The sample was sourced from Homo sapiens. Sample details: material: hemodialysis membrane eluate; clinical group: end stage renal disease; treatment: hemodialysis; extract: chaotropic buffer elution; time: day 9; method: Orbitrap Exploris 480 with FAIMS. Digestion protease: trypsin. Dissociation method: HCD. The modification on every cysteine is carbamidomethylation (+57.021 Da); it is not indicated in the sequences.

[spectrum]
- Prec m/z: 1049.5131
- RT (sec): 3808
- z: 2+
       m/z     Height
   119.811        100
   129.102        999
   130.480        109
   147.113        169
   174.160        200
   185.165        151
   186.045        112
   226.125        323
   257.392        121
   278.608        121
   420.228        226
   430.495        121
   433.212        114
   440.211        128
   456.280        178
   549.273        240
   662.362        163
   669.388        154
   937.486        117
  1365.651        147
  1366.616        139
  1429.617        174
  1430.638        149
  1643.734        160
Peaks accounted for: 147.113 [y1], 420.228 [y3], 549.273 [y4], 662.362 [y5], 937.486 [y7], 1429.617 [y11], 456.280 [b4], 669.388 [b6], 129.102 [y1-18], 185.165 [a2]
Sequence: VLKDNVEM(+15.99)DTFQIECLK [0.90]
Mods: oxidation on M8; Calculated mass: 2097.0122 Da; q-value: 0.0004; Protein match: Mannan-binding lectin serine protease 1 (MASP1, P48740); Location: 335-351; Observed mass: 2097.012 Da